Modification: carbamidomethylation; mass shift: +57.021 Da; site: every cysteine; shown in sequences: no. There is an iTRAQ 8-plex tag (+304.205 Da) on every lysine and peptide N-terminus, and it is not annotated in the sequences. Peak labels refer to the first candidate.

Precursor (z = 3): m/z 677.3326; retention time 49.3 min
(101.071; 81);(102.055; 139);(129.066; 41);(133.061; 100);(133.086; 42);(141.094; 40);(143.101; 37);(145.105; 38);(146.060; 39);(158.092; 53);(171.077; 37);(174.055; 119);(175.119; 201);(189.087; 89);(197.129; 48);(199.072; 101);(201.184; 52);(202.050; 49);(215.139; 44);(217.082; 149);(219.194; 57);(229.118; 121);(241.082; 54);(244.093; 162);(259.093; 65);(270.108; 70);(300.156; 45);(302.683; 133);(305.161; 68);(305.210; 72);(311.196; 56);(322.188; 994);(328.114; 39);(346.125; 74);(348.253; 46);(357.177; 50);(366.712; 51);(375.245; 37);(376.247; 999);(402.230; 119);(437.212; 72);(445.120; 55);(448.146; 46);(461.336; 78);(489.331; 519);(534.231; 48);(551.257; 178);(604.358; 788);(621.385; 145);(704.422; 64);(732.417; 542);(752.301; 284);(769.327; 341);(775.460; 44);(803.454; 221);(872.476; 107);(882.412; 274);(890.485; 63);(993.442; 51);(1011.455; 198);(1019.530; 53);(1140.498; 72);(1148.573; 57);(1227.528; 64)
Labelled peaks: 175.12 (y1 +R), 322.19 (y2 +F), 437.21 (y3 +D), 551.26 (y4 +N), 769.33 (y5 +W(+31.99)), 882.41 (y6 +I), 1011.46 (y7 +E), 1140.50 (y8 +E), 1227.53 (y9 +S), 376.25 (b1 +A), 489.33 (b2 +L), 604.36 (b3 +D), 732.42 (b4 +Q), 803.45 (b5 +A), 890.49 (b6 +S), 1019.53 (b7 +E), 1148.57 (b8 +E), 158.09 (y1-NH3), 305.16 (y2-NH3), 534.23 (y4-NH3), 752.30 (y5-NH3), 993.44 (y7-H2O), 872.48 (b6-H2O), 348.25 (a1), 461.34 (a2), 704.42 (a4), 775.46 (a5), 189.09 (internal SE-CO), 199.07 (internal SE-H2O), 217.08 (internal SE), 229.12 (internal LD), 241.08 (internal EE-H2O), 244.09 (internal DQ), 259.09 (internal EE), 328.11 (internal SEE-H2O), 346.13 (internal SEE), 357.18 (internal LDQ), 448.15 (internal W(+31.99)ND), 101.07 (Imm-Q), 102.06 (Imm-E), 305.21 (whole tag)
Proposed peptides: {"ALDQASEEIW(+31.99)NDFR": "90%"}
PTMs: dioxidation on W10
Elemental formula: C81[13C]7H132N23[15N]O31
Theoretical neutral mass: 2028.9696 Da
Precursor mass error: +3.2 ppm
Explained intensity: 84%
Backbone bonds with an ion: 13 of 13
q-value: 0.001
Measured neutral mass: 2028.976 Da

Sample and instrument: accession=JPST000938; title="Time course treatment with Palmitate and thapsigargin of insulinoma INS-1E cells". The specimen is from Rattus rattus. The sample: material: INS-1E insulinoma cells; strain: INS-1E. The peptides result from digestion with trypsin. Recorded with HCD fragmentation (instrument: LTQ Orbitrap Velos).